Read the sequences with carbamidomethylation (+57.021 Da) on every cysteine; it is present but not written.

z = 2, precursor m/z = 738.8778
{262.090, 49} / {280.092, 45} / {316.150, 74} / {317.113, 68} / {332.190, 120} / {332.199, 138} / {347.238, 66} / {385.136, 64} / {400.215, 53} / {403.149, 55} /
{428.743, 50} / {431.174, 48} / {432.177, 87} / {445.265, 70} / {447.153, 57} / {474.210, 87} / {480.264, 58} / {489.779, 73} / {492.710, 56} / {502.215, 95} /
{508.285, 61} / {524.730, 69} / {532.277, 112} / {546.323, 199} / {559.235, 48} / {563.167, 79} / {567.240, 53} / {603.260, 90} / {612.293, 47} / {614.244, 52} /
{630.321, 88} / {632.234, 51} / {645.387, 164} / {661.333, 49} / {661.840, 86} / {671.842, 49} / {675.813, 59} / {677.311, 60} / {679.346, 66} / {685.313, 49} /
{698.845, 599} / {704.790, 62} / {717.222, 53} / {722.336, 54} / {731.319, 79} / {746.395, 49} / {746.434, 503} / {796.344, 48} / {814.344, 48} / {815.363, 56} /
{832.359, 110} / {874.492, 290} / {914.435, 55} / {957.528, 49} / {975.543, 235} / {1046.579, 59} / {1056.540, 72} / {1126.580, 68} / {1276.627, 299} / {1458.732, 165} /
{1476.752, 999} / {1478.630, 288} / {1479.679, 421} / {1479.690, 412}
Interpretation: TVDN(deam)ATQTVTIANK (confidence 0.99)
Modifications: deamidation on N4
Molecular formula: C61H105N17O25
Precursor error: -3.9 ppm
Intensity explained: 45%
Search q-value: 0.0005
Protein match: Uncharacterized protein (Amuc_1099, B2UR40)
Protein positions: 312-325
Taxon: Akkermansia muciniphila
Peak identities: 332.190 [y3] | 546.323 [y5] | 645.387 [y6] | 746.434 [y7] | 874.492 [y8] | 975.543 [y9] | 1046.579 [y10] | 1276.627 [y12] | 316.150 [b3] | 431.174 [b4] | 502.215 [b5] | 603.260 [b6] | 731.319 [b7] | 832.359 [b8] | 428.743 [y8-H2O++] | 957.528 [y9-H2O] | 679.346 [y13-H2O++] | 814.344 [b8-H2O] | 1476.752 [precursor] | 400.215 [internal TIAN]

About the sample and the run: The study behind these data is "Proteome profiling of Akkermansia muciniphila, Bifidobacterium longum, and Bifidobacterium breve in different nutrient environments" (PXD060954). Material from Akkermansia muciniphila ATCC BAA-835 was analysed. Sample conditions: strain: ATCC BAA-835; treatment: monoculture; medium: BHI base medium; material: cell pellet; time: 24 h. The proteins were cleaved with trypsin. Spectra from timsTOF Pro.